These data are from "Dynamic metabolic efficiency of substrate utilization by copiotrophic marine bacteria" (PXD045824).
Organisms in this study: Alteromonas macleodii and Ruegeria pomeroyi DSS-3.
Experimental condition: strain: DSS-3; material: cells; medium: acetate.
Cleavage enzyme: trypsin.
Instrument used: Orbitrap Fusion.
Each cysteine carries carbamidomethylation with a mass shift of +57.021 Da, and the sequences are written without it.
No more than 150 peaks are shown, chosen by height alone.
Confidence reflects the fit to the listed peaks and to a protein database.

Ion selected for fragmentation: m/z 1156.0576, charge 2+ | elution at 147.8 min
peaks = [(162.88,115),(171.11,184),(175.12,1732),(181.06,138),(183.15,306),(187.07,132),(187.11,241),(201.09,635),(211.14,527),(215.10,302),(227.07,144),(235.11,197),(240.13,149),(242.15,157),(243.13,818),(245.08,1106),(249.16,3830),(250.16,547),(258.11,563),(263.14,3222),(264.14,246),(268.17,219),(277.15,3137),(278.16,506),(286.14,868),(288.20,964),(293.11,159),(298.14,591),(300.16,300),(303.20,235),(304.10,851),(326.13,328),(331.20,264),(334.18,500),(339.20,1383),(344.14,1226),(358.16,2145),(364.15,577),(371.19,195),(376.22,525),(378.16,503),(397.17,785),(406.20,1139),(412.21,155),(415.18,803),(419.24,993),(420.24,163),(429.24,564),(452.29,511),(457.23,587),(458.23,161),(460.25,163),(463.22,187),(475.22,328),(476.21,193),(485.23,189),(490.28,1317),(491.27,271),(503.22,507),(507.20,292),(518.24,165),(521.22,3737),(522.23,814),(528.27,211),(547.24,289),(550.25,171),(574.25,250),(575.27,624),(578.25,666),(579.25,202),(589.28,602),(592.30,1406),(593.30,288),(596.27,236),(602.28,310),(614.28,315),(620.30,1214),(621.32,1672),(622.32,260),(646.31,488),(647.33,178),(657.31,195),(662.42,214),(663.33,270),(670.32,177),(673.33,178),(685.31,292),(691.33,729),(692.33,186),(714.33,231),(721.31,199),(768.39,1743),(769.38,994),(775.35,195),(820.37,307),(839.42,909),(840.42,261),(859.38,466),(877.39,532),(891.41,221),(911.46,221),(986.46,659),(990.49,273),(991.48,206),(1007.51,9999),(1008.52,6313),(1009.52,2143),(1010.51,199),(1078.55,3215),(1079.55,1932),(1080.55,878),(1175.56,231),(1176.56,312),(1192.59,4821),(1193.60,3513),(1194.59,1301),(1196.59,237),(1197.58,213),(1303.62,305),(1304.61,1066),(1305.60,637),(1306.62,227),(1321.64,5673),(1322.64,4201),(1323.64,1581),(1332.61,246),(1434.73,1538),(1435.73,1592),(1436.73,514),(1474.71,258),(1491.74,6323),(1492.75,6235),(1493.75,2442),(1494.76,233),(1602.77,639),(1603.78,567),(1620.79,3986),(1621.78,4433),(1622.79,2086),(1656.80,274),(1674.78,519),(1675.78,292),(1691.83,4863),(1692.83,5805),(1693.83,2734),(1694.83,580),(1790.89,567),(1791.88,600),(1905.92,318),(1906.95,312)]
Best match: YLEDVAEGLENAPAAFMAMLR [almost certain, 99%]
PTMs: none | Monoisotopic mass: 2310.1024 Da | Intensity explained: 85% | Bonds covered: 18 of 20 | Observed mass: 2310.101 Da
Matched peaks:
- internal-VA, 171.11
- y1, 175.12
- internal-EG, 187.07
- internal-DV-28, 187.11
- internal-AE, 201.09
- internal-DV, 215.10
- internal-ED-18, 227.07
- internal-APA, 240.13
- internal-LE, 243.13
- internal-ED, 245.08
- a2, 249.16
- a2+i, 250.16
- internal-AEG, 258.11
- b2, 277.15
- b2+i, 278.16
- internal-DVA, 286.14
- y2, 288.20
- internal-VAE, 300.16
- internal-EDV-18, 326.13
- internal-EDV, 344.14
- internal-LED, 358.16
- internal-AEGL, 371.19
- b3, 406.20
- internal-EDVA, 415.18
- y3, 419.24
- y3+i, 420.24
- internal-LEDV, 457.23
- internal-LEDV+i, 458.23
- y4, 490.28
- b4-18, 503.22
- internal-PAAFM, 518.24
- b4, 521.22
- b4+i, 522.23
- internal-PAAFMA, 589.28
- a5, 592.30
- a5+i, 593.30
- b5-18, 602.28
- b5, 620.30
- y5, 621.32
- y5+i, 622.32
- a6, 663.33
- b6, 691.33
- b6+i, 692.33
- y6, 768.39
- y6+i, 769.38
- b7, 820.37
- y7, 839.42
- y7+i, 840.42
- b8-18, 859.38
- b8, 877.39
- b9, 990.49
- b9+i, 991.48
- y9, 1007.51
- y9+i, 1008.52
- y9+2i, 1009.52
- y10, 1078.55
- y10+i, 1079.55
- y11-17, 1175.56
- y11-17+i, 1176.56
- y11, 1192.59
- y11+i, 1193.60
- y11+2i, 1194.59
- y12-18, 1303.62
- b12, 1304.61
- b12+i, 1305.60
- y12, 1321.64
- y12+i, 1322.64
- y12+2i, 1323.64
- y13, 1434.73
- y13+i, 1435.73
- y13+2i, 1436.73
- y14-17, 1474.71
- y14, 1491.74
- y14+i, 1492.75
- y14+2i, 1493.75
- y14+3i, 1494.76
- y15-18, 1602.77
- y15-18+i, 1603.78
- y15, 1620.79
- y15+i, 1621.78
- y15+2i, 1622.79
- y16-17, 1674.78
- y16-17+i, 1675.78
- y16, 1691.83
- y16+i, 1692.83
- y16+2i, 1693.83
- y16+3i, 1694.83
- y17, 1790.89
- y17+i, 1791.88
- y18, 1905.92